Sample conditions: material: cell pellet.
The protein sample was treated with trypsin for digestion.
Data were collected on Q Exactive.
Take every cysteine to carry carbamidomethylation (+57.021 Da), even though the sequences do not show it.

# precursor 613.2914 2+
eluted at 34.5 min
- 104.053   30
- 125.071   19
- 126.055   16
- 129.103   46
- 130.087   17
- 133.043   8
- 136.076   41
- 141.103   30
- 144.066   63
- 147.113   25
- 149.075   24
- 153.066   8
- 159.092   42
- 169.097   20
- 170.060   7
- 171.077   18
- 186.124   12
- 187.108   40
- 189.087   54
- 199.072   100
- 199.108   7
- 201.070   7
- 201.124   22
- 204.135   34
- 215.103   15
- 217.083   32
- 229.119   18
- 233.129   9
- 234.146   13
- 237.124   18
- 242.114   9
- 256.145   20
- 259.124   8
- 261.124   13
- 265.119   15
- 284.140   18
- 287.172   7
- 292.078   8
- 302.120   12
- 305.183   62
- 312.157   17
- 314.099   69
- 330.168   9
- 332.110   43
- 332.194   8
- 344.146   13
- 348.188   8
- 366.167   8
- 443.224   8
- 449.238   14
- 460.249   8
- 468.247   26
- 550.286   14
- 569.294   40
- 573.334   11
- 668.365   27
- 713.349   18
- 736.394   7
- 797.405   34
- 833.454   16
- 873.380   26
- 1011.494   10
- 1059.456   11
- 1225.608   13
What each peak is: y1 147.113, y3 332.194, y4 460.249, y5 573.334, y5 2+ 287.172, y6 736.394, y7 833.454, b2 292.078, y1-H2O 129.103, y1-NH3 130.087, y2-NH3 201.124, y4-NH3 443.224, imm M 104.053, imm C(cam) 133.043, imm Y 136.076
Candidate: MCTPYLQNAK (very likely)
PTMs: only the fixed ones | Elemental formula: C52H84N14O16S2 | Mass error: +4.2 ppm | Bond coverage: 7 of 9 | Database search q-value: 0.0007 | Residues whose order the peaks leave open: M1-C2, N8-A9